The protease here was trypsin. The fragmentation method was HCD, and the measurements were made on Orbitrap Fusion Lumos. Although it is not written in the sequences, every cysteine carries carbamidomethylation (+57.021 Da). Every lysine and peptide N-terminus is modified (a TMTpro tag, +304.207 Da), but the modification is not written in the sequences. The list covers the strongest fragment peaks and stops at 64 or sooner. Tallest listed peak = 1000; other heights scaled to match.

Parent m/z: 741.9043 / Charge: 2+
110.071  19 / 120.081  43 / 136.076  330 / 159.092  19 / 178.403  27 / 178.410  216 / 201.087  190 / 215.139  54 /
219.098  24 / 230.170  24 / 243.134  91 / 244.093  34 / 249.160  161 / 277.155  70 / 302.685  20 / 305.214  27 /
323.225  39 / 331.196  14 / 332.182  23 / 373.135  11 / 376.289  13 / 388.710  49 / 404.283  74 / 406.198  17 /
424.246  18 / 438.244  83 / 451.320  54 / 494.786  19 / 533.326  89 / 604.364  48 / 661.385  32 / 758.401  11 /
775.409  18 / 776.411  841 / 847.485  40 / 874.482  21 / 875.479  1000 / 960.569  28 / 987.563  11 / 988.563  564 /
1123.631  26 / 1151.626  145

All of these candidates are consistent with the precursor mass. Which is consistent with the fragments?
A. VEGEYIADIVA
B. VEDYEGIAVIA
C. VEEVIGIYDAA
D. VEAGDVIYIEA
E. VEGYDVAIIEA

D. Compare the matched b and y ions: 2 for A, 2 for B, 2 for C, 10 for D and 5 for E.

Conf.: very strong
Peak labels:
136.076: immonium Y
201.087: y2-H2O+
215.139: int IE-CO
219.098: y2+
243.134: int IE
244.093: int AGD
249.160: int IY-CO
277.155: int IY
305.214: intact tag
332.182: y3+
373.135: int EAGD
376.289: a1+
404.283: b1+
406.198: int YIE
533.326: b2+
604.364: b3+
661.385: b4+
758.401: b5-H2O+
776.411: b5+
847.485: a6+
875.479: b6+
960.569: a7+
988.563: b7+
1123.631: a8+
1151.626: b8+